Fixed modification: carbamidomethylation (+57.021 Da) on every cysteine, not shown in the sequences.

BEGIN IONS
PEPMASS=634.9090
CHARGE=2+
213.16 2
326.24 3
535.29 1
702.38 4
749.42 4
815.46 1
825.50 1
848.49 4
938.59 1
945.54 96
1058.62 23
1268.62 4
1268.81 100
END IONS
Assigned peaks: 825.50: b(6) | 938.59: b(7) +I | 1268.81: precursor
Peptide call: LRPIMK(+86.04)ILAK - unlikely, 35%

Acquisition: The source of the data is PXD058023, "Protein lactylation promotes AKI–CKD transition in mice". The sample was prepared from Mus musculus. Protease for the digest: trypsin. The measurements were made on timsTOF Pro. These are deconvoluted peaks, so an ion of higher charge, the precursor included, can appear at its 1+ m/z.